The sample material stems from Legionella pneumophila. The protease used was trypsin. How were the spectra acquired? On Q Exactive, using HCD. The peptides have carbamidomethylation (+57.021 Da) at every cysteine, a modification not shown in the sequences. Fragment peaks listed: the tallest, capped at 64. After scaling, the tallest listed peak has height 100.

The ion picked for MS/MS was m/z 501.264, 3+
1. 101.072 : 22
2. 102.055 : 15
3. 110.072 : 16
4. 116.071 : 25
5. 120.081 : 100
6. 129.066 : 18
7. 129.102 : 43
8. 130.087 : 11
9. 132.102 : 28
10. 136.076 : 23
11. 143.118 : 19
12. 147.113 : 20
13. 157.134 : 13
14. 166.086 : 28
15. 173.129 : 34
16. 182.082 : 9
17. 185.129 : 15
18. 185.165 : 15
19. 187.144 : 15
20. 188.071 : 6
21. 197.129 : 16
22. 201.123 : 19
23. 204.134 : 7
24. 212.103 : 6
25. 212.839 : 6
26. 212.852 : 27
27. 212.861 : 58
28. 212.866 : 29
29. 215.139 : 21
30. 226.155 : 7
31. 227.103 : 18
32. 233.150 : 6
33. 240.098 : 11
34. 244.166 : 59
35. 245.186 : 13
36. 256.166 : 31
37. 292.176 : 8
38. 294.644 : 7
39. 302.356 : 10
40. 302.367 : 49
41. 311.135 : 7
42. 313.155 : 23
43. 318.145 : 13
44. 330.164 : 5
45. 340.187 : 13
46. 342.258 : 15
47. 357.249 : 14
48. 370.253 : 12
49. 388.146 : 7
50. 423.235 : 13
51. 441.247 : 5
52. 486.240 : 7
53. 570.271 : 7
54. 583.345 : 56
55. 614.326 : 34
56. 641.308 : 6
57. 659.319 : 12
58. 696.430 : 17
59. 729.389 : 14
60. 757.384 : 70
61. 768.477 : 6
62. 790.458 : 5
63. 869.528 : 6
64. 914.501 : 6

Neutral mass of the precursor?
1500.770 Da; that is (m/z − 1.00728) times 3.

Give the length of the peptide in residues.
13 residues.

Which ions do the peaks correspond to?
147.113 -> y1+, 244.166 -> y2+, 357.249 -> y3+, 583.345 -> y5+, 292.176 -> y5++, 696.430 -> y6+, 914.501 -> y8+, 441.247 -> b4+, 659.319 -> b6+, 129.102 -> y1-H2O+, 130.087 -> y1-NH3+, 226.155 -> y2-H2O+, 614.326 -> y11-H2O++, 240.098 -> b2-NH3+, 311.135 -> b3-NH3+, 423.235 -> b4-H2O+, 570.271 -> b5-H2O+, 641.308 -> b6-H2O+, 101.072 -> a1+, 340.187 -> int. LPE, 102.055 -> imm(E)

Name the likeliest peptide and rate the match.
QQALM(ox)AM(ox)LPELPK
Confidence: near certain
Runners-up: n/a